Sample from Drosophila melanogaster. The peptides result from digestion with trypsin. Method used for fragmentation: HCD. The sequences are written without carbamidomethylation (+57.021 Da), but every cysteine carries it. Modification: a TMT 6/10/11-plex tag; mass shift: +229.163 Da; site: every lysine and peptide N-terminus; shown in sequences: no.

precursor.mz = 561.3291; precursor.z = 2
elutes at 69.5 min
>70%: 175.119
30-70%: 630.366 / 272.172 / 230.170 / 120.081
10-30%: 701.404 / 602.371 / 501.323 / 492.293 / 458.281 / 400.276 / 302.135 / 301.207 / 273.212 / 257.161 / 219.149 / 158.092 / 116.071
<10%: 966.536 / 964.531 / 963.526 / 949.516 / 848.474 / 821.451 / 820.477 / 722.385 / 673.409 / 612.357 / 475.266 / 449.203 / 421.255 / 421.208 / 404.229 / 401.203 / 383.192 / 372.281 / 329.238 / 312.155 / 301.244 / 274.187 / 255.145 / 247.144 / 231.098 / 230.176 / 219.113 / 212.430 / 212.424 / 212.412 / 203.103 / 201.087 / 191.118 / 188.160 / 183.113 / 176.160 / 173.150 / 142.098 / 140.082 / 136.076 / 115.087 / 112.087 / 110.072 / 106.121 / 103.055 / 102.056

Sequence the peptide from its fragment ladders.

The precursor m/z of 561.3291 at charge 2+ translates to a neutral mass of 1120.644 Da.

Take water plus a proton (19.018) as the start and read the y series from the C-terminus:
y1 175.119: +156.101 = R
y2 274.187: +99.068 = V
y3 421.255: +147.068 = F
y4 492.293: +71.038 = A
y6 722.385: +230.092 = possibly E + T, or M + V (order not shown)
y7 821.451: +99.066 = V
MH+ exceeds the last y ion by 300.20, corresponding to A with the terminal +229.16

b series, reading in from the N-terminus, initial value a proton (1.007):
b1 301.207: +300.200 = A with the terminal +229.16
b2 400.276: +99.069 = V
b3 501.323: +101.047 = T
b4 630.366: +129.043 = E
b5 701.404: +71.038 = A
b6 848.474: +147.070 = F
Gap between the last b ion and the whole peptide (MH+, less water): 255.17 = possibly R + V (order not shown)

The match is AVTEAFVR (calculated mass 1120.644 Da).

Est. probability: 0.99
Fragment assignments: 175.119: y1 | 230.170: whole tag | 630.366: b4 | 120.081: Imm-F | 701.404: b5 | 301.207: b1 | 158.092: y1-NH3 | 492.293: y4 | 400.276: b2 | 273.212: a1 | 501.323: b3 | 257.161: y2-NH3 | 302.135: internal-TEA | 219.149: internal-FV-CO | 602.371: a4 | 112.087: Imm-R-NH3 | 231.098: internal-TE | 219.113: internal-AF | 673.409: a5 | 404.229: y3-NH3 | 372.281: a2 | 191.118: internal-AF-CO | 612.357: b4-H2O | 274.187: y2 | 848.474: b6 | 821.451: y7 | 201.087: internal-EA | 449.203: internal-TEAF | 722.385: y6 | 820.477: a6 | 401.203: internal-VTEA | 247.144: internal-FV | 102.056: Imm-E | 203.103: internal-TE-CO | 421.255: y3 | 475.266: y4-NH3